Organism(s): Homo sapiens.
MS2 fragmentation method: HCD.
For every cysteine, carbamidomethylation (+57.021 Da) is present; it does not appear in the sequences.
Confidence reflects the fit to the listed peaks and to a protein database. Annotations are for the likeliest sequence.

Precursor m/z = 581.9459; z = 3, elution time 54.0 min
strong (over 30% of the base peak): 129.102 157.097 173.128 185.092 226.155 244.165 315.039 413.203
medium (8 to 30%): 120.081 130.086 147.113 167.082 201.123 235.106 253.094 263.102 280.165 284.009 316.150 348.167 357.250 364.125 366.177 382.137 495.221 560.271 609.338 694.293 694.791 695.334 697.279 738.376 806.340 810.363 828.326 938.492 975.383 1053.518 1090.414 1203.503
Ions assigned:
  244.165 y2
  173.128 internal SL-CO
  185.092 b2
  157.097 a2
  413.203 b4
  129.102 y1-H2O
  226.155 y2-H2O
  147.113 y1
  366.177 internal HDI
  167.082 b2-H2O
  120.081 immonium F
  316.150 internal SLD
  738.376 y6
  609.338 y5
  495.221 internal LEHD
  1053.518 y9
  357.250 y3
  201.123 internal SL
  253.094 internal HD
  280.165 b3-H2O
  382.137 internal EHD
  235.106 internal DF-CO
  694.791 b12^2 M+1
  560.271 b5
  938.492 y8
  130.086 y1-NH3
  364.125 internal EHD-H2O
  806.340 b7
  694.293 b12^2
  263.102 internal DF
Shortlist: {"PSLDFMDSLEHDIPK": "99%"}
Modifications: none | Elemental formula: C77H118N18O26S | Explained intensity: 82% | Bond coverage: 10 of 14 | Species: Homo sapiens | Precursor neutral mass: 1742.816 Da